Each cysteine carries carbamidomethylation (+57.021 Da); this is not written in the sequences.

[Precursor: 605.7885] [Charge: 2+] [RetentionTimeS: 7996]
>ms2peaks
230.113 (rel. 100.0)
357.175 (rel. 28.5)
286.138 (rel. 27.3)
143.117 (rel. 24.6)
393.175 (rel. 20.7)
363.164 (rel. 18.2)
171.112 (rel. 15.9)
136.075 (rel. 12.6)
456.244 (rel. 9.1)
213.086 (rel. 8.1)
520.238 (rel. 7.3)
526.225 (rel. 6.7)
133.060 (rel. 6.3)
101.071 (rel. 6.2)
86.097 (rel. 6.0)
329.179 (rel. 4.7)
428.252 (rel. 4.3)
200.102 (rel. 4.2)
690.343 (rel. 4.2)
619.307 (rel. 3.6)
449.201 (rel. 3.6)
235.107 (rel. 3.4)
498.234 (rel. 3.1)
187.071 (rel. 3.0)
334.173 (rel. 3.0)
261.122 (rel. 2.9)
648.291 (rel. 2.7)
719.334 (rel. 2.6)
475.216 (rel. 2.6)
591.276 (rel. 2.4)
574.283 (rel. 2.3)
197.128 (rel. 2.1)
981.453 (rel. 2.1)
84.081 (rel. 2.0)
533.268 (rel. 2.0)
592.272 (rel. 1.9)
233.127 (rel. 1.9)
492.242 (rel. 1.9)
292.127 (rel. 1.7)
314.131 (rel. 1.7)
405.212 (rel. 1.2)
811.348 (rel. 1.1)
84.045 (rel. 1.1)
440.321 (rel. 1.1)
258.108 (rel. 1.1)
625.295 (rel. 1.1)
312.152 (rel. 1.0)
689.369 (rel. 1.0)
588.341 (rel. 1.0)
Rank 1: AVDAVYAQYPN
Estimated probability: 0.99
Modified residues: none
Elemental formula: C55H79N13O18
Mass error: -3.4 ppm
Explained intensity: 87%
Bond coverage: 9 of 10
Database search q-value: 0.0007
Neutral mass: 1209.562 Da
Residues the ladder does not order: A1-V2
Labelled peaks: 133.060 y(1)+ +N | 230.113 y(2)+ +P | 393.175 y(3)+ +Y | 592.272 y(5)+ +AQ | 171.112 b(2)+ +AV | 286.138 b(3)+ +D | 357.175 b(4)+ +A | 456.244 b(5)+ +V | 619.307 b(6)+ +Y | 690.343 b(7)+ +A | 213.086 y(2)-NH3+ | 143.117 a(2)+ | 329.179 a(4)+ | 428.252 a(5)+ | 187.071 internal DA | 200.102 internal AQ | 233.127 internal YP-CO | 235.107 internal YA | 261.122 internal YP | 292.127 internal QY | 334.173 internal AVY | 363.164 internal YAQ | 405.212 internal AVYA | 449.201 internal DAVY | 526.225 internal YAQY | 84.045 imm. Q-NH3 | 101.071 imm. Q | 136.075 imm. Y

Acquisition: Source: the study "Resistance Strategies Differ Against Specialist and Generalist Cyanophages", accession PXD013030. Recorded for this sample: organism: Synechococcus; treatment: cyanophage infection. For digestion, trypsin was used. Data were collected with HCD fragmentation on Q Exactive.